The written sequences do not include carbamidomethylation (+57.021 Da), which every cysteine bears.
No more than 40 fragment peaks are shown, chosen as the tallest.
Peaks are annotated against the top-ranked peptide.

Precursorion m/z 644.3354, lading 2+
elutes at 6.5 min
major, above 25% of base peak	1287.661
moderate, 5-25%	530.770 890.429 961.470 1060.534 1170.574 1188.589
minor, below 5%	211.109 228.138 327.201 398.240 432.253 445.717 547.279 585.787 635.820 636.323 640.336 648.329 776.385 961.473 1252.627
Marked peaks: y3 +KER = 432.253, y4 +D = 547.279, y5 +T = 648.329, y6 +Q = 776.385, y7 +N = 890.429, y7^2 = 445.717, y8 +A = 961.470, y9 +V = 1060.534, y9^2 = 530.770, y10 +Q = 1188.589, b3 +VQV = 327.201, b4 +A = 398.240, b6 +NQ = 640.336, y10-18 = 1170.574, y10-18^2 = 585.787, b2-17 = 211.109, prec-17^2 = 635.820, prec = 1287.661, prec-17^2 M+1 = 636.323
Suggested sequence: VQVANQTDKER
Est. probability: 99%
Mods: none; Theoretical neutral mass: 1286.6579 Da; Mass error: -1.3 ppm; Bonds covered: 8 of 10; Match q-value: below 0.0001; Protein's organism: Akkermansia muciniphila; Measured neutral mass: 1286.656 Da; Order not fixed by the main ion series: K9-R11

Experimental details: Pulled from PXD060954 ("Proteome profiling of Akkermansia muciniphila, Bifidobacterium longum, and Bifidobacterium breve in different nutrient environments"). The sample was prepared from Akkermansia muciniphila ATCC BAA-835. Sample conditions: strain: ATCC BAA-835; treatment: monoculture; medium: BHI base medium; material: cell pellet; time: 24 h. The peptides result from digestion with trypsin. Instrument: timsTOF Pro.